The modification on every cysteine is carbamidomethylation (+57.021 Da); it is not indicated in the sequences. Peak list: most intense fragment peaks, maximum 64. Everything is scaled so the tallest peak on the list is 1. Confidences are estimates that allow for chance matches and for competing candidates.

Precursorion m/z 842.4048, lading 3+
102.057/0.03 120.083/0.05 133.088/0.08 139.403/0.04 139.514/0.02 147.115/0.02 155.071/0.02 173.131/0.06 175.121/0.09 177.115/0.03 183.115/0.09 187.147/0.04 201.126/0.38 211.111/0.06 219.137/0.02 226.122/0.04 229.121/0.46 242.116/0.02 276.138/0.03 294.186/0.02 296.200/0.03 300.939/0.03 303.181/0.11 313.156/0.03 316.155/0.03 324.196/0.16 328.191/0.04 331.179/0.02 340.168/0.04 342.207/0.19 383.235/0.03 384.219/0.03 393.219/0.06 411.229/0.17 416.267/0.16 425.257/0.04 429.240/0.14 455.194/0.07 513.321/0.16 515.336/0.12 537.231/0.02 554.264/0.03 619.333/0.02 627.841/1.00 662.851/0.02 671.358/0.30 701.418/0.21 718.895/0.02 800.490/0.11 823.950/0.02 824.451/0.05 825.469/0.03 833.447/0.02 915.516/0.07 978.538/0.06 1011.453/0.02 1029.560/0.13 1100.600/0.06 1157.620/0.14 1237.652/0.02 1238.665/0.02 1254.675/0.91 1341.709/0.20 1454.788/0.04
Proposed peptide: TLDDSHDNIEM(ox)M(ox)ITENQVLFK, 90%
Chemical formula: C106H169N27O40S2
Monoisotopic mass: 2524.1462 Da
Mass error: +18.4 ppm
Intensity explained: 4%
Cleavages seen: 5 of 20
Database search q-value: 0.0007
From protein: Beta sliding clamp (dnaN, A0AAW9JT78)
Organism: Carnobacterium maltaromaticum
Precursor neutral mass: 2524.193 Da
Residues the ladder does not order: T1-I9, E10-M11, M12-I13, T14-L19
Peak identities:
102.057: imm(E)
120.083: imm(F)
147.115: y1+
187.147: a2+
294.186: y2+
978.538: y8+
1011.453: b9+
1238.665: y10+
Likely also present: EVLSPGANDVWVIQR (2+), giving y1+ 175.121, b2+ 229.121, y2+ 303.181, b3+ 342.207, y3+ 416.267, b4+ 429.240, y4+ 515.336, y5+ 701.418, y6+ 800.490, y7+ 915.516, y8+ 1029.560, y9+ 1100.600, y10+ 1157.620, y11+ 1254.675, y12+ 1341.709, y13+ 1454.788

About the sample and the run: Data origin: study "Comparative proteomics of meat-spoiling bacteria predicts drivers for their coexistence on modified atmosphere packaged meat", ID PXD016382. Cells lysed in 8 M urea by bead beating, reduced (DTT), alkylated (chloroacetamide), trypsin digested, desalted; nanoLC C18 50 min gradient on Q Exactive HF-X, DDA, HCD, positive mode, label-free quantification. The peptides result from digestion with trypsin. For these measurements the instrument was Q Exactive HF-X and fragmentation was done by HCD.